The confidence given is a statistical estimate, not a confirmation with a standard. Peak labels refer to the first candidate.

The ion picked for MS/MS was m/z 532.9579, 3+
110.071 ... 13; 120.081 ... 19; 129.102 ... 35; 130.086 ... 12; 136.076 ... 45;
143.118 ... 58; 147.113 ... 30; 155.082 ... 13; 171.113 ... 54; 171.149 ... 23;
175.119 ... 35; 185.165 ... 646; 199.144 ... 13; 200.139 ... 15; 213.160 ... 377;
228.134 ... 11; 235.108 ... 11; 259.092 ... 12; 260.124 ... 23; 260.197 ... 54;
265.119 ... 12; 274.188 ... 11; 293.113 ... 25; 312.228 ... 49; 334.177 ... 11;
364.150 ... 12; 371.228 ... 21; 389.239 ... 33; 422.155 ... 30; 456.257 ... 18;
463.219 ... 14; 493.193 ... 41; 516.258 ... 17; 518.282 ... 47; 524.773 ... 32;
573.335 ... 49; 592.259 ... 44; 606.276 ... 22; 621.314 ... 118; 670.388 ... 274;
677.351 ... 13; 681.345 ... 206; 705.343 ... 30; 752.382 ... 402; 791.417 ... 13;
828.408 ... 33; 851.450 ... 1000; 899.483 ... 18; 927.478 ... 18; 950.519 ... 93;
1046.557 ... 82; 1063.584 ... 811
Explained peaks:
175.119 y1
274.188 y2
573.335 y5
670.388 y6
828.408 b8
927.478 b9
899.483 a9
Candidate peptides:
  VKEGLEN(deam)GVPGLEVR (0.60)
Observed mass: 1595.852 Da

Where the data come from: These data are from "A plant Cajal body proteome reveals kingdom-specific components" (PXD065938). The material is from Nicotiana benthamiana. Conditions of this sample: material: leaf nuclear fractions and isolated Cajal bodies; extract: fluorescence-activated sorted nuclei and particles, crosslink reversed; method: label-free, Orbitrap Exploris 480, top20 HCD; pooled peak list. Proteins were digested with trypsin. Charge deconvolution was applied to those fragments whose charge was readable.